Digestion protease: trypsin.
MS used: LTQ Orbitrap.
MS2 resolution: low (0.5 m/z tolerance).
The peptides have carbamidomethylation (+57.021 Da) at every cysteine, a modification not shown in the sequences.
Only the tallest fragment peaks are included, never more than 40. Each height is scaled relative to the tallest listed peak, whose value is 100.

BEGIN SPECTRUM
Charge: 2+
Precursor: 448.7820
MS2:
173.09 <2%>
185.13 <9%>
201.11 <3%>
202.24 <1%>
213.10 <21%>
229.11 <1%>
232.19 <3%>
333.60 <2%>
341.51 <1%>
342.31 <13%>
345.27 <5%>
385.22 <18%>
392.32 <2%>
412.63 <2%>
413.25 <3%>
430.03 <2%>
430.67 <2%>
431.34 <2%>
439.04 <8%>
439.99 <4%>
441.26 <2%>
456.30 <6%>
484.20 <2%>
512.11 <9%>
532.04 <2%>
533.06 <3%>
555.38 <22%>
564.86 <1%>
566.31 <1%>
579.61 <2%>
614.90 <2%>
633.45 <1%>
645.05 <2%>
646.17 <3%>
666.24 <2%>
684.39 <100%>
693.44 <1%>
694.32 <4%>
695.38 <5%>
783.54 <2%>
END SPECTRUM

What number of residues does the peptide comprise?
8 amino acid residues.

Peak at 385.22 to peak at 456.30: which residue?
The residue matching the gap of 71.08 is alanine (A), residue mass 71.04.

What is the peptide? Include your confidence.
IVEVAPIR
Estimated probability: 99%

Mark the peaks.
385.22 y3 +PIR, 456.30 y4 +A, 555.38 y5 +V, 684.39 y6 +E, 213.10 b2 +IV, 342.31 b3 +E, 441.26 b4 +V, 512.11 b5 +A, 185.13 a2, 413.25 a4

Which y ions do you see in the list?
y3, y4, y5 and y6.

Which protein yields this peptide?
NADH-ubiquinone oxidoreductase (Os05g0509200, Q0DGV9), residues 118 to 125; the same sequence is also encoded elsewhere (other genes: 1).

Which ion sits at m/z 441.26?
m/z 441.26 is identified as b4, representing the first 4 residues (IVEV), charge 1+.